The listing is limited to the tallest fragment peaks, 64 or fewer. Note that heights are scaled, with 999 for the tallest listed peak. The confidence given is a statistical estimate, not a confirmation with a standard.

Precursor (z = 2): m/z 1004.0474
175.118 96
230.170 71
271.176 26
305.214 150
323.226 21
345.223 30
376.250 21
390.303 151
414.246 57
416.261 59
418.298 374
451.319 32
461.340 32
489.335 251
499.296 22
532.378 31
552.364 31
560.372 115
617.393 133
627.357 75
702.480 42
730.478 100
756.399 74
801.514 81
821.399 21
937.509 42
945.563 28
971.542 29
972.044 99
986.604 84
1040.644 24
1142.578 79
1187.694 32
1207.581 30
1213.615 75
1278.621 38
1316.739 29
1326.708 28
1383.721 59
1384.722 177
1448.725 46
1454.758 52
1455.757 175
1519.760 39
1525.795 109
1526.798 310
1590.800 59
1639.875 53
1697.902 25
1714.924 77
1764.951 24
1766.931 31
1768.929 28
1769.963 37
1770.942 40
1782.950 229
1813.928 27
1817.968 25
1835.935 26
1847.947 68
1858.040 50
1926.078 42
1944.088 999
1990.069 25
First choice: [TMTpro]-LAAGLAGSLEEQM[Oxidation]AGLR (confidence 99%)
Mods: a TMTpro tag on the N-terminus and oxidation on M13 | Calculated monoisotopic mass: 2006.0791 Da | Mass error: +0.6 ppm | Cleavages seen: 12 of 16 | Organism: Mus musculus | Precursor neutral mass: 2006.080 Da
Assignments:
175.118,y1
345.223,y3
416.261,y4
418.298,b1
489.335,b2
560.372,b3
617.393,b4
730.478,b5
801.514,b6
945.563,b8
1187.694,b10
1316.739,b11
271.176,y2-NH3
499.296,y5-CH4SO
627.357,y6-CH4SO
756.399,y7-CH4SO
1142.578,y11-CH4SO
1213.615,y12-CH4SO
1326.708,y13-CH4SO
1383.721,y14-CH4SO
1454.758,y15-CH4SO
1525.795,y16-CH4SO
1040.644,b9-H2O
390.303,a1
461.340,a2
532.378,a3
702.480,a5
972.044,precursor-CH4SO²⁺
305.214,intact tag

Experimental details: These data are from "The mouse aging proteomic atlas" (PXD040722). Sample from Mus musculus. Conditions of this sample: strain: C57BL/6J; genotype: wild type; mixed in run: ages 6, 15, 24 and 30 months. Protein digestion was performed with trypsin. For these measurements the instrument was Orbitrap Fusion Lumos.